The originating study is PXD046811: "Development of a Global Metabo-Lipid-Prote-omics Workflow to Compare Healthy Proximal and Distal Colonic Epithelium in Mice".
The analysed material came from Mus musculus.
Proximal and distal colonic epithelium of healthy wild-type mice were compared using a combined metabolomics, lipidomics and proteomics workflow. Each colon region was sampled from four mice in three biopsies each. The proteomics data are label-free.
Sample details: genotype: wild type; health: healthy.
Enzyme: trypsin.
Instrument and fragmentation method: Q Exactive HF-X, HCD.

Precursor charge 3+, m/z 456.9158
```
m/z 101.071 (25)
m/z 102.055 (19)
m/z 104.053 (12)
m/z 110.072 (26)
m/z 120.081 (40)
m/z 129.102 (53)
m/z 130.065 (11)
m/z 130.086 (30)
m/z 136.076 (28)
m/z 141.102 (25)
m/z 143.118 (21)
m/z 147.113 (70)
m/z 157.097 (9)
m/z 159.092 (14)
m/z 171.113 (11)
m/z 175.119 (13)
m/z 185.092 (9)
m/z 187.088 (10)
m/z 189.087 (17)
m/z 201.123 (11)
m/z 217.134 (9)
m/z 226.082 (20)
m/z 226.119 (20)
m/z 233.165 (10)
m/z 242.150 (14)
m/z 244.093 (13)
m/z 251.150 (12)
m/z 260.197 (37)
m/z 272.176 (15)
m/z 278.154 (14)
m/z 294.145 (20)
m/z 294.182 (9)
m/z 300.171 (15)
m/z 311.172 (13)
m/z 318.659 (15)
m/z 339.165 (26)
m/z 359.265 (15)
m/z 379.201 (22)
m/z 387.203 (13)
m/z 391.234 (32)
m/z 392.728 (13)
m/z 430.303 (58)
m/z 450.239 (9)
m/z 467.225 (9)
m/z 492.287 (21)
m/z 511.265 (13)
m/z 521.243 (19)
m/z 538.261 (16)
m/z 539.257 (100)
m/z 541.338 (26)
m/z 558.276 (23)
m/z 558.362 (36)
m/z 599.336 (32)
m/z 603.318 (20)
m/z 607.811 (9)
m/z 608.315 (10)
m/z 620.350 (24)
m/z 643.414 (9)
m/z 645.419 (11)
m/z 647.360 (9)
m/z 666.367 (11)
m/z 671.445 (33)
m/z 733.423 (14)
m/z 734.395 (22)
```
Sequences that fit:
- IHSSGGPLQITMK, confident, 99%
Modified residues: none | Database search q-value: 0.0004 | Organism: Mus musculus | Measured neutral mass: 1367.726 Da
Ions assigned:
m/z 147.11: y1
m/z 278.15: y2
m/z 379.20: y3
m/z 492.29: y4
m/z 620.35: y5
m/z 733.42: y6
m/z 251.15: b2
m/z 539.26: b6
m/z 318.66: b7²⁺
m/z 129.10: y1-H2O
m/z 130.09: y1-NH3
m/z 603.32: y5-NH3
m/z 521.24: b6-H2O
m/z 511.27: a6
m/z 101.07: imm Q
m/z 104.05: imm M
m/z 110.07: imm H
Another precursor seems to contribute: ENLQAVLK/2 at m/z 457.77, with b2 244.09, y2 260.20, y3 359.27, y4 430.30, y5 558.36, y6 671.45